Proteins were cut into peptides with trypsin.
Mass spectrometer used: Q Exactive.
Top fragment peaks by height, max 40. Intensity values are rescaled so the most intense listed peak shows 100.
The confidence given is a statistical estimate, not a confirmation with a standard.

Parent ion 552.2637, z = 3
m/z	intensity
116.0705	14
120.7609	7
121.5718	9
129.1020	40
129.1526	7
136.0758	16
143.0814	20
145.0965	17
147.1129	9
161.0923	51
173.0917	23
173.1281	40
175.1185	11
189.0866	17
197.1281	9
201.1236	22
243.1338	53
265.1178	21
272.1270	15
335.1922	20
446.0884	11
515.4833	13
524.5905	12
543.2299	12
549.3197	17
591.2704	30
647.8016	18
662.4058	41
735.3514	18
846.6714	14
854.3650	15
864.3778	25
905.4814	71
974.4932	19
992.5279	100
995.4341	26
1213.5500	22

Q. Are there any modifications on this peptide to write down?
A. Yes, it is modified: carbamidomethylation on C11.

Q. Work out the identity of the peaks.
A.
a(2): 161.0923
y(1)-H2O: 129.1020
y(10) 2+: 591.2704
y(8): 995.4341
y(7): 864.3778
y(6): 735.3514
y(11) 2+: 647.8016
b(2): 189.0866
b(3)-H2O: 272.1270
y(1): 147.1129

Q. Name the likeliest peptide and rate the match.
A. TSTAISVMEAC(+57.02)DKNK
Reliability: 0.99

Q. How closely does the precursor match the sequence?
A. Against the calculated m/z of 552.2640, the error is -0.6 ppm.

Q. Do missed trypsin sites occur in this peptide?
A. 1, on the C-terminal side of K13.

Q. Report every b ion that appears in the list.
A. b2.